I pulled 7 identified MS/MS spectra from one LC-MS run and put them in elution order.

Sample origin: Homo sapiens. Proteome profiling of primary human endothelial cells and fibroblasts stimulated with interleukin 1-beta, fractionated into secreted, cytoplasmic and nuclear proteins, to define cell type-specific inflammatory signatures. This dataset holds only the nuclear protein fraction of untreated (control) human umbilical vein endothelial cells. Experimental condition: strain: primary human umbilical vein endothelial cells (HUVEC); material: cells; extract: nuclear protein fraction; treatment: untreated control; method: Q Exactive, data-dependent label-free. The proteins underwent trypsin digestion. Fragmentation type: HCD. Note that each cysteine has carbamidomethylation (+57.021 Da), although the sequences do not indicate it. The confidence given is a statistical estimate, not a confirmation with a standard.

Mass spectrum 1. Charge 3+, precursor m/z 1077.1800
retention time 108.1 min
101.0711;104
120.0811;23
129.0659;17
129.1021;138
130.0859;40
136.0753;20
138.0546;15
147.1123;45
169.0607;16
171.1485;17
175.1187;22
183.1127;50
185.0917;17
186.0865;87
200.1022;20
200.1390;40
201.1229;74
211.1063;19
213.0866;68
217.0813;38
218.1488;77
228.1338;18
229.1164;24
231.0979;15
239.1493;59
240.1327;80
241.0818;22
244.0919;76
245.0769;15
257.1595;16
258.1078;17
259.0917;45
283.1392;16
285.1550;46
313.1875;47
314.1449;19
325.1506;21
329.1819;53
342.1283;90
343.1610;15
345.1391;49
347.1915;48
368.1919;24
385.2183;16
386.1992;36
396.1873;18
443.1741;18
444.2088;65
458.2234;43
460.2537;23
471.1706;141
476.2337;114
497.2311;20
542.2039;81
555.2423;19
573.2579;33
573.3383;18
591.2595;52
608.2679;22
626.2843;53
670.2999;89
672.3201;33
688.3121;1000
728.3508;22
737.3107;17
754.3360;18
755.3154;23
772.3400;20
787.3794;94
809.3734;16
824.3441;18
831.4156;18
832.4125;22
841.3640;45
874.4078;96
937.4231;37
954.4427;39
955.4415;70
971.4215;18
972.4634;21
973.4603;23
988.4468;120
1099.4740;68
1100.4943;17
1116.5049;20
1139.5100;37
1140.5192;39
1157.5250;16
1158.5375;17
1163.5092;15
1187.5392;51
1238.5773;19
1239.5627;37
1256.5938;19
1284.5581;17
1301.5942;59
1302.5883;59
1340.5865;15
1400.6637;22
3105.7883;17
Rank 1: QKQEEESLGQVTDQVEVNAQNSVPDEEAK as its M+1 isotope
Estimated confidence: 90%
Ion assignments:
m/z 101.0711: a1
m/z 120.0811: b2-H2O++
m/z 129.1021: y1-H2O
m/z 130.0859: y1-NH3
m/z 147.1123: y1
m/z 185.0917: int(PD-CO)
m/z 186.0865: int(GQ)
m/z 200.1022: int(AQ)
m/z 200.1390: y2-H2O
m/z 201.1229: y2-NH3
m/z 211.1063: int(VE-H2O)
m/z 213.0866: int(PD)
m/z 217.0813: int(ES)
m/z 218.1488: y2
m/z 228.1338: int(QV)
m/z 229.1164: int(VE)
m/z 231.0979: int(EE-CO)
m/z 239.1493: b2-H2O
m/z 240.1327: b2-NH3
m/z 241.0818: int(EE-H2O)
m/z 244.0919: int(DQ)
m/z 245.0769: int(DE)
m/z 257.1595: b2
m/z 258.1078: int(QE)
m/z 259.0917: int(EE)
m/z 285.1550: int(GQV)
m/z 314.1449: int(NAQ)
m/z 329.1819: y3-H2O
m/z 342.1283: int(PDE)
m/z 343.1610: int(DQV)
m/z 345.1391: int(TDQ)
m/z 347.1915: y3
m/z 368.1919: b3-NH3
m/z 385.2183: b3
m/z 386.1992: int(KQE)
m/z 444.2088: int(QVTD)
m/z 458.2234: y4-H2O
m/z 471.1706: int(PDEE)
m/z 476.2337: y4
m/z 497.2311: b4-NH3
m/z 542.2039: int(PDEEA)
m/z 573.2579: y5-H2O
m/z 591.2595: y5
m/z 626.2843: b5-NH3
m/z 670.2999: y6-H2O
m/z 688.3121: y6
m/z 754.3360: b6-H2O
m/z 755.3154: b6-NH3
m/z 772.3400: b6
m/z 787.3794: y7
m/z 841.3640: b7-H2O
m/z 874.4078: y8
m/z 954.4427: b8-H2O
m/z 955.4415: b8-NH3
m/z 971.4215: y9-NH3
m/z 972.4634: b8
m/z 973.4603: b8 M+1
m/z 988.4468: y9
m/z 1099.4740: y10-NH3
m/z 1116.5049: y10
m/z 1139.5100: b10-H2O
m/z 1140.5192: b10-NH3
m/z 1157.5250: b10
m/z 1158.5375: b10 M+1
m/z 1187.5392: y11
m/z 1238.5773: b11-H2O
m/z 1239.5627: b11-NH3
m/z 1256.5938: b11
m/z 1284.5581: y12-NH3
m/z 1301.5942: y12
m/z 1302.5883: y12 M+1
m/z 1400.6637: y13

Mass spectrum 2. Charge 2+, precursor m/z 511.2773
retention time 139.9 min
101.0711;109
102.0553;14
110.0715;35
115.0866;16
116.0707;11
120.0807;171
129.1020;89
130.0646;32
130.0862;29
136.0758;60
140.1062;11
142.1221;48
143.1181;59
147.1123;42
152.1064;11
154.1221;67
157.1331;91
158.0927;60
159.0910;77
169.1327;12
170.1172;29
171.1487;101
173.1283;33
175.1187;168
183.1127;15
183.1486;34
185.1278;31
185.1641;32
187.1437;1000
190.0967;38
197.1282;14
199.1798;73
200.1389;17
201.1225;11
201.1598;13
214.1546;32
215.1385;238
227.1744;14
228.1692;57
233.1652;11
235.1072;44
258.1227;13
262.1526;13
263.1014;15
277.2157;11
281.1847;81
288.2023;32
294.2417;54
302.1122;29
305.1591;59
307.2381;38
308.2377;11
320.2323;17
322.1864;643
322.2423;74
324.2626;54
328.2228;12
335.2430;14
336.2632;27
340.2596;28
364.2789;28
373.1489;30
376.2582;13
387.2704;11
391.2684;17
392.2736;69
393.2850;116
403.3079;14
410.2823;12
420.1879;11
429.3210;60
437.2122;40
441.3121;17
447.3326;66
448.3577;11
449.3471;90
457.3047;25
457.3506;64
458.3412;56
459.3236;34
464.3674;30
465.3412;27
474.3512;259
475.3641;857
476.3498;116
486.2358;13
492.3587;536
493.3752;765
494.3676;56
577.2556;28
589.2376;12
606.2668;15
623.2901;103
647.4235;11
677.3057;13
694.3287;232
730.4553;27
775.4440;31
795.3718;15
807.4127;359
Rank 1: TIIAWDFR
Estimated confidence: 99%
Ion assignments:
m/z 120.0807: Imm-F
m/z 158.0927: y1-NH3
m/z 159.0910: Imm-W
m/z 175.1187: y1
m/z 187.1437: a2
m/z 197.1282: b2-H2O
m/z 215.1385: b2
m/z 305.1591: y2-NH3
m/z 322.1864: y2
m/z 328.2228: b3
m/z 373.1489: int(AWD)
m/z 420.1879: y3-NH3
m/z 437.2122: y3
m/z 486.2358: int(IAWD)
m/z 606.2668: y4-NH3
m/z 623.2901: y4
m/z 677.3057: y5-NH3
m/z 694.3287: y5
m/z 807.4127: y6

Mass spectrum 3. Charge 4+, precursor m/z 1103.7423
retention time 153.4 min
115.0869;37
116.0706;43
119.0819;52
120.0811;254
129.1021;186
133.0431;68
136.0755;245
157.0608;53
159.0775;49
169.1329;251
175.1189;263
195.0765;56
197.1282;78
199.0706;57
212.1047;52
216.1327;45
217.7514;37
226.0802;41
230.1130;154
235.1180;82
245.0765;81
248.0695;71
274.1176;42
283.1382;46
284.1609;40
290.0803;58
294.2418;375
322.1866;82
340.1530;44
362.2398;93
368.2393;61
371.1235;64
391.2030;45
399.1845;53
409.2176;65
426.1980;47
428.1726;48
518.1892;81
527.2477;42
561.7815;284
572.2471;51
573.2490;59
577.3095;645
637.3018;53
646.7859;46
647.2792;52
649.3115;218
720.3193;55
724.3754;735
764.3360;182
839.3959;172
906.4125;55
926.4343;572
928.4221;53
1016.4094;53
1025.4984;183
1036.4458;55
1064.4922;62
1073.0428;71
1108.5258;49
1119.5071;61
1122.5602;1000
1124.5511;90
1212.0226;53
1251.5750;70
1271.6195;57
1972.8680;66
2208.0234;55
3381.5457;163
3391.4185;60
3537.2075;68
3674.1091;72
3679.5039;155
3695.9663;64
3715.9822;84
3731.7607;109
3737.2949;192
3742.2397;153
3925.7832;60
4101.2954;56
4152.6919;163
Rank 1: TQCSIKDNSFQYTIPHDDSLSGSSSASSCEPVSDFPASFR
Estimated confidence: 90%
Ion assignments:
m/z 120.0811: Imm-F
m/z 133.0431: Imm-C(cam)
m/z 136.0755: Imm-Y
m/z 159.0775: int(SA)
m/z 169.1329: int(PV-CO)
m/z 175.1189: y1
m/z 197.1282: int(PV)
m/z 212.1047: b2-H2O
m/z 230.1130: b2
m/z 235.1180: int(PH)
m/z 248.0695: int(CS)
m/z 284.1609: int(PVS)
m/z 290.0803: int(CE)
m/z 322.1866: y2
m/z 391.2030: y3-H2O
m/z 399.1845: int(PVSD)
m/z 409.2176: y3
m/z 561.7815: y10++
m/z 572.2471: b5-H2O
m/z 577.3095: y5
m/z 646.7859: b11-NH3++
m/z 724.3754: y6
m/z 839.3959: y7
m/z 926.4343: y8
m/z 1025.4984: y9
m/z 1122.5602: y10

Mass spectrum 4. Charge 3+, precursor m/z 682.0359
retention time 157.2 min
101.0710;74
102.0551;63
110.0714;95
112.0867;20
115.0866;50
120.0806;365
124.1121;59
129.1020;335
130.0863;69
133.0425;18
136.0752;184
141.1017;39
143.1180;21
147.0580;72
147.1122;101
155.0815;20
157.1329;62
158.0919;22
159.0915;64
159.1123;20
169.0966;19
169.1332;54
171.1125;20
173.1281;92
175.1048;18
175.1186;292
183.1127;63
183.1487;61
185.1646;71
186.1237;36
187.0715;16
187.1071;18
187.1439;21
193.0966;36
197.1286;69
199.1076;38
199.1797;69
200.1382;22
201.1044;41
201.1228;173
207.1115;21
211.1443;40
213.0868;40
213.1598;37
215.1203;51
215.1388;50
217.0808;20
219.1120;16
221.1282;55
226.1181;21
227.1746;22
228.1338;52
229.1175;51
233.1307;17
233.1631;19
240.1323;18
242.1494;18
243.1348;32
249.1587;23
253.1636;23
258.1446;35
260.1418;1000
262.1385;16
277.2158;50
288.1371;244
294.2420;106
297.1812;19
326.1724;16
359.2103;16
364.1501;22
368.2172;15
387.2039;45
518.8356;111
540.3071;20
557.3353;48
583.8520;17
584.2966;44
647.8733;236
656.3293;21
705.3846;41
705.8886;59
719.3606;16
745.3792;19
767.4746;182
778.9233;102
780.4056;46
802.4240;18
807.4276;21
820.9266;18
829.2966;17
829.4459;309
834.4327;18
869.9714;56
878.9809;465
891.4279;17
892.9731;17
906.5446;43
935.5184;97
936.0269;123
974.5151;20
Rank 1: [+43.0058]-MLVTFDEELRPLPVSVR
Estimated confidence: 99%
Ion assignments:
m/z 102.0551: Imm-E
m/z 112.0867: Imm-R-NH3
m/z 120.0806: Imm-F
m/z 147.0580: a1
m/z 158.0919: y1-NH3
m/z 159.1123: int(VS-CO)
m/z 169.0966: int(VS-H2O)
m/z 169.1332: int(PV-CO)
m/z 173.1281: int(VT-CO)
m/z 175.1186: y1
m/z 183.1127: int(VT-H2O)
m/z 183.1487: int(PL-CO)
m/z 185.1646: int(LV-CO)
m/z 187.1071: int(VS)
m/z 197.1286: int(PV)
m/z 201.1228: int(VT)
m/z 211.1443: int(PL)
m/z 213.1598: int(LV)
m/z 215.1388: int(EL-CO)
m/z 243.1348: int(EL)
m/z 260.1418: a2
m/z 288.1371: b2
m/z 359.2103: a3
m/z 364.1501: int(TFD)
m/z 387.2039: b3
m/z 518.8356: y9++
m/z 540.3071: y5-NH3
m/z 557.3353: y5
m/z 647.8733: y11++
m/z 705.3846: y12++
m/z 705.8886: y12++ M+1
m/z 767.4746: y7
m/z 778.9233: y13++
m/z 820.9266: y14-NH3++
m/z 829.4459: y14++
m/z 869.9714: y15-H2O++
m/z 878.9809: y15++
m/z 906.5446: y8-NH3
m/z 935.5184: y16++
m/z 936.0269: y16++ M+1

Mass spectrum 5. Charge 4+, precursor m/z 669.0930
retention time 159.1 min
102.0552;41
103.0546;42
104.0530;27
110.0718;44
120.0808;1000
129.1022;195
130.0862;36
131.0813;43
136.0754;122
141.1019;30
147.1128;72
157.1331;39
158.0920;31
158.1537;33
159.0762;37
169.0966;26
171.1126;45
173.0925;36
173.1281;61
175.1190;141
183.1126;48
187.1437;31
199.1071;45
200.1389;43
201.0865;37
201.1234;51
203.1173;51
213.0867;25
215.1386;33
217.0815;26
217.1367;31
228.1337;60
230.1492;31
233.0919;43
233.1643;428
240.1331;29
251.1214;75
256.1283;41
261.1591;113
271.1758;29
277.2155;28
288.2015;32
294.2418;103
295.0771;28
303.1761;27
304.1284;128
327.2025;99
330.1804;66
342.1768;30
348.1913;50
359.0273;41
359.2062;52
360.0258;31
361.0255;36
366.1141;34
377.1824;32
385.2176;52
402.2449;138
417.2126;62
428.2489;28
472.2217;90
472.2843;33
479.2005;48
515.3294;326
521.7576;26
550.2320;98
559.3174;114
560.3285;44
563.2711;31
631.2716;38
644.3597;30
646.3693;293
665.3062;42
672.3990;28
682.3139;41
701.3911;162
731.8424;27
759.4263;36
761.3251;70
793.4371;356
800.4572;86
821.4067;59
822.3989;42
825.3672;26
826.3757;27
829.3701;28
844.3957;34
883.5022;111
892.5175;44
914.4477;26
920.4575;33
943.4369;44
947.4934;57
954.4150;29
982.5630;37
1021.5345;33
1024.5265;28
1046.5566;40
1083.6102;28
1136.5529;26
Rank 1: FISAPTKTPDKM[+15.9949]GFDEVFMINLR
Estimated confidence: 99%
Ion assignments:
m/z 102.0552: Imm-E
m/z 104.0530: Imm-M
m/z 120.0808: Imm-F
m/z 131.0813: int(SA-CO)
m/z 141.1019: int(AP-CO)
m/z 158.0920: y1-NH3
m/z 159.0762: int(SA)
m/z 169.0966: int(AP)
m/z 171.1126: int(PT-CO)
m/z 173.1281: int(IS-CO)
m/z 175.1190: y1
m/z 183.1126: int(IS-H2O)
m/z 199.1071: int(PT)
m/z 200.1389: int(IN-CO)
m/z 201.1234: int(IS)
m/z 213.0867: int(PD)
m/z 228.1337: int(IN)
m/z 230.1492: int(TK)
m/z 233.1643: a2
m/z 256.1283: int(SAP)
m/z 261.1591: b2
m/z 271.1758: y2-NH3
m/z 288.2015: y2
m/z 327.2025: int(PTK)
m/z 330.1804: b3-H2O
m/z 348.1913: b3
m/z 385.2176: y3-NH3
m/z 402.2449: y3
m/z 428.2489: int(PTKT)
m/z 515.3294: y4
m/z 646.3693: y5
m/z 793.4371: y6
m/z 914.4477: y15++
m/z 1136.5529: b20++

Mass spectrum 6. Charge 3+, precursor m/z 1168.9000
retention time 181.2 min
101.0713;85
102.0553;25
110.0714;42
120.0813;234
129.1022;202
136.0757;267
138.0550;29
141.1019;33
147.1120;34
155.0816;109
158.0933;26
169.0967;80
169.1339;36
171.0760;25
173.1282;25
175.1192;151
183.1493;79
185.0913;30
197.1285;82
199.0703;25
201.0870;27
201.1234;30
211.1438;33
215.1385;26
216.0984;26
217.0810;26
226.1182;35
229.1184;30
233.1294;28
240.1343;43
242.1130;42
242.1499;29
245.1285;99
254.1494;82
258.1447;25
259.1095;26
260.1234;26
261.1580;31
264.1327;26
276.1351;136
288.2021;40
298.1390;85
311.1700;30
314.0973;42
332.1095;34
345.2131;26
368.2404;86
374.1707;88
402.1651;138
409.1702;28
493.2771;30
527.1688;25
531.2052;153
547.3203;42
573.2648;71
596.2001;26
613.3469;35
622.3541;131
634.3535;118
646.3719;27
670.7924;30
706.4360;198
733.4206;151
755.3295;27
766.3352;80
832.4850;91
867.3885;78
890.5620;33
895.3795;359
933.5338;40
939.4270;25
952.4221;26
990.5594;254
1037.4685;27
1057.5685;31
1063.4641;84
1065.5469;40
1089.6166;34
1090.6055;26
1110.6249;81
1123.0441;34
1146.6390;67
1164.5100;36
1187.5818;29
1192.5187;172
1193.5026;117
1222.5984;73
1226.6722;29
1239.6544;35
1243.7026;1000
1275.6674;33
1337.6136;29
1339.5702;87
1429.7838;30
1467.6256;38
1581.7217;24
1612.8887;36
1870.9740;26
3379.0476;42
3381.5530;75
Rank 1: TSYREEEPAEFQIDDTYSVPGVGTVVSGTTLR as its M+1 isotope
Estimated confidence: 90%
Ion assignments:
m/z 101.0713: Imm-Q
m/z 102.0553: Imm-E
m/z 120.0813: Imm-F
m/z 136.0757: Imm-Y
m/z 141.1019: int(PA-CO)
m/z 155.0816: int(PG)
m/z 158.0933: y1-NH3
m/z 169.0967: int(PA)
m/z 169.1339: int(VP-CO)
m/z 171.0760: b2-H2O
m/z 173.1282: int(TV-CO)
m/z 175.1192: y1
m/z 197.1285: int(VP)
m/z 199.0703: int(DT-H2O)
m/z 201.0870: int(AE)
m/z 201.1234: int(TV)
m/z 215.1385: int(TL)
m/z 217.0810: int(DT)
m/z 229.1184: int(ID)
m/z 240.1343: int(VGT-H2O)
m/z 242.1130: int(GTT-H2O)
m/z 242.1499: int(QI)
m/z 254.1494: int(VPG)
m/z 258.1447: int(VGT)
m/z 260.1234: int(GTT)
m/z 276.1351: int(FQ)
m/z 288.2021: y2
m/z 298.1390: int(EPA)
m/z 311.1700: int(PGVG)
m/z 314.0973: int(DDT-H2O)
m/z 332.1095: int(DDT)
m/z 547.3203: y5
m/z 573.2648: int(PAEFQ)
m/z 613.3469: y13-H2O++
m/z 622.3541: y13++
m/z 634.3535: y6
m/z 733.4206: y7
m/z 766.3352: b6
m/z 832.4850: y8
m/z 867.3885: a7
m/z 895.3795: b7
m/z 933.5338: y9
m/z 990.5594: y10
m/z 1063.4641: b9
m/z 1089.6166: y11
m/z 1146.6390: y12
m/z 1164.5100: a10
m/z 1192.5187: b10
m/z 1226.6722: y13-NH3
m/z 1243.7026: y13
m/z 1339.5702: b11
m/z 1429.7838: y15
m/z 1467.6256: b12

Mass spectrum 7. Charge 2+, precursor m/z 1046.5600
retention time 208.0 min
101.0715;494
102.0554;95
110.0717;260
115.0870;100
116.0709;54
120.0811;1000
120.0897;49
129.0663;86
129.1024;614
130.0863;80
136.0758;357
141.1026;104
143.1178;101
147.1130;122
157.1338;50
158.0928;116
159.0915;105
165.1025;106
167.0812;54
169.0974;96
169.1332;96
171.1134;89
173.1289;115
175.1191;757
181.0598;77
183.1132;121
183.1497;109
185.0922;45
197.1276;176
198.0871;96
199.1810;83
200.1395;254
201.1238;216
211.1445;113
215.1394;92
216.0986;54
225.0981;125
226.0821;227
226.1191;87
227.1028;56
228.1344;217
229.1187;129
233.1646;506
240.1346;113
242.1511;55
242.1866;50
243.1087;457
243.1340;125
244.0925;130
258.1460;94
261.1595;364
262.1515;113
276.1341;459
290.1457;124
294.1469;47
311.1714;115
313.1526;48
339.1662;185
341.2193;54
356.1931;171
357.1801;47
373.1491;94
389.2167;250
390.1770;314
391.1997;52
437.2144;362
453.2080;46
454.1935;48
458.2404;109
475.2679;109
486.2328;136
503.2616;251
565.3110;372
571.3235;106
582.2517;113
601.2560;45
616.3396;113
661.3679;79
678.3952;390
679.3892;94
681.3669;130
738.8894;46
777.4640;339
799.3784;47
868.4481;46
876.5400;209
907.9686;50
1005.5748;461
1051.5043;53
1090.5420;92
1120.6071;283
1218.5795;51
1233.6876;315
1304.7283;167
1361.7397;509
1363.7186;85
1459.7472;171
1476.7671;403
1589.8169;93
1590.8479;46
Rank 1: IFQNLN[+0.9840]GALDEVVLKFDR
Estimated confidence: 99%
Ion assignments:
m/z 101.0715: Imm-Q
m/z 102.0554: Imm-E
m/z 120.0811: Imm-F
m/z 129.0663: int(GA)
m/z 158.0928: y1-NH3
m/z 175.1191: y1
m/z 200.1395: int(NL-CO)
m/z 201.1238: int(LN[+0.9840]-CO)
m/z 228.1344: int(NL)
m/z 229.1187: int(LN[+0.9840])
m/z 233.1646: a2
m/z 242.1511: int(GAL)
m/z 242.1866: int(LK)
m/z 243.1087: int(QN)
m/z 244.0925: int(N[+0.9840]GA)
m/z 261.1595: b2
m/z 276.1341: int(FQ)
m/z 290.1457: y2
m/z 356.1931: int(QNL)
m/z 357.1801: int(LN[+0.9840]GA)
m/z 389.2167: b3
m/z 390.1770: int(FQN)
m/z 391.1997: int(KFD)
m/z 437.2144: y3
m/z 475.2679: a4
m/z 486.2328: b4-NH3
m/z 503.2616: b4
m/z 565.3110: y4
m/z 616.3396: b5
m/z 661.3679: y5-NH3
m/z 678.3952: y5
m/z 681.3669: y12++
m/z 738.8894: y13++
m/z 777.4640: y6
m/z 876.5400: y7
m/z 907.9686: y16-NH3++
m/z 1005.5748: y8
m/z 1120.6071: y9
m/z 1233.6876: y10
m/z 1304.7283: y11
m/z 1361.7397: y12
m/z 1459.7472: y13-NH3
m/z 1476.7671: y13